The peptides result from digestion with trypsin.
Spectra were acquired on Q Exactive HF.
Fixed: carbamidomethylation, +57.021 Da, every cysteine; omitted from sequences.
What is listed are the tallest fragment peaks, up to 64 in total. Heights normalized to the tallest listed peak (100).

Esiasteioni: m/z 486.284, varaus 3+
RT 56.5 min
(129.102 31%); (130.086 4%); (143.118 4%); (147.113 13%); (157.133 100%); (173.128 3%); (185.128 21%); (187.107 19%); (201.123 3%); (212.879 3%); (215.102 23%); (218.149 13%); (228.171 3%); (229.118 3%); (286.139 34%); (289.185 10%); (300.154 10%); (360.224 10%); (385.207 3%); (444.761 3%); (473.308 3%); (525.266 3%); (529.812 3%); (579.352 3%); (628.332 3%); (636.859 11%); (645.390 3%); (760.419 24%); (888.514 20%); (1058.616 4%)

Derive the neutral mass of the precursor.
The expression (m/z − 1.00728) × 3 evaluates to 1455.830 Da.

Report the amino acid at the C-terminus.
Lysine (K)

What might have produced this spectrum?
AIDVAVKDATLAAAK, secure

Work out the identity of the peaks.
{"a(2)": 157.133, "internal DVA": 286.139, "y(1)-H2O": 129.102, "y(8)": 760.419, "internal DV": 215.102, "b(2)": 185.128, "y(9)": 888.514, "internal DV-CO": 187.107, "y(2)": 218.149, "y(1)": 147.113, "y(13)^2": 636.859, "y(4)": 360.224, "y(3)": 289.185, "b(3)": 300.154, "y(1)-NH3": 130.086, "y(11)": 1058.616, "internal DVAV": 385.207, "internal VK": 228.171, "y(2)-NH3": 201.123, "y(7)": 645.390, "internal ID": 229.118, "y(11)^2": 529.812, "y(12)^2": 579.352, "y(9)^2": 444.761, "y(5)": 473.308}

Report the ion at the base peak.
Assignment for m/z 157.133: a(2), i.e. the first 2 residues (AI), charge 1+, minus CO.

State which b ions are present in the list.
b2 and b3.

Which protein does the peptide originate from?
BMP family ABC transporter substrate-binding protein (F6W70_15140, A0AAD3X3H5, Microbacterium maritypicum), residues 299 to 313; the same sequence is also encoded elsewhere (other genes: 2).

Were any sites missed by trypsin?
missed=1; after K7.